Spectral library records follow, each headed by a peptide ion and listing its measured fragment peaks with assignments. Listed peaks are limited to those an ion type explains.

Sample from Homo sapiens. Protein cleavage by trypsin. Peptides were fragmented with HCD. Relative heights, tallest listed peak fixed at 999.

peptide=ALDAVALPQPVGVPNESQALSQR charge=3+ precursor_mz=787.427
157.134 64 a2
175.117 46 y1
185.128 101 b2
211.144 57 internal LP
212.104 85 internal PN
226.118 305 internal PQ
300.156 223 b3
353.217 104 internal PVGV
357.176 160 internal DAVA
371.189 73 b4
390.209 77 y3
422.240 47 internal PQPV
470.259 72 b5
503.290 53 y4
541.297 220 b6
556.770 72 y10-NH3(2+)
565.283 663 y10(2+)
578.328 231 internal PQPVGV
654.375 70 b7
702.394 90 y6
732.883 52 y14-NH3(2+)
741.387 219 y14(2+)
789.417 179 y7
853.938 285 y16(2+)
910.489 58 y17(2+)
1032.505 67 y9
1129.560 999 y10
1285.646 77 y12
1481.757 98 y14
Probability: 99%